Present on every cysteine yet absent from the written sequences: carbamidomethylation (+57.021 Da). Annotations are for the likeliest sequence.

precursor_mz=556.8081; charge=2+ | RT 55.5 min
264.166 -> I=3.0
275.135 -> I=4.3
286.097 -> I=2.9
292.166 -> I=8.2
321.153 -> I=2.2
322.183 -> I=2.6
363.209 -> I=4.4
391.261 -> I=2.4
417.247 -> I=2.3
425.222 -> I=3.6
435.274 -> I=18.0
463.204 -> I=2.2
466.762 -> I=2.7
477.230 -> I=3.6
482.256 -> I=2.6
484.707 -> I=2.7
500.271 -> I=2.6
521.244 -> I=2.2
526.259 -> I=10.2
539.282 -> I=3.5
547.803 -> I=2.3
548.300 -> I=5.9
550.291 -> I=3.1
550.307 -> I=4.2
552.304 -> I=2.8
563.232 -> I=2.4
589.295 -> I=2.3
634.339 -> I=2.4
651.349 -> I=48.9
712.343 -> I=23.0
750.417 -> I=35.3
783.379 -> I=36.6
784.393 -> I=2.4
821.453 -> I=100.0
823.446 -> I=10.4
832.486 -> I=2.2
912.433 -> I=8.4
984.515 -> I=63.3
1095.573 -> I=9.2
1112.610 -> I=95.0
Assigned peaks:
| m/z | ion |
|---|---|
| 292.166 | b2 |
| 322.183 | y2 |
| 363.209 | b3 |
| 435.274 | y3 |
| 547.803 | prec-H2O++ |
| 548.300 | prec-NH3++ |
| 651.349 | y5 |
| 750.417 | y6 |
| 821.453 | y7 |
| 984.515 | y8 |
| 1112.610 | prec |
Match: KYAVTDLFR
How sure: 99%
Modified residues: none; Chemical formula: C52H81N13O14; Precursor mass error: -0.9 ppm; Bonds covered: 6 of 8; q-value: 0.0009; Protein: Large ribosomal subunit protein bL17 (rplQ, A5FN14); Measured neutral mass: 1111.602 Da; Residues whose order the peaks leave open: T5-D6, F8-R9

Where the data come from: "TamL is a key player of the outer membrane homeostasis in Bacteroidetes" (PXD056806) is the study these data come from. Sampled organism(s): Flavobacterium johnsoniae. Recorded for this sample: medium: CYE medium. The proteins were cleaved with trypsin. The mass spectrometer was timsTOF Pro.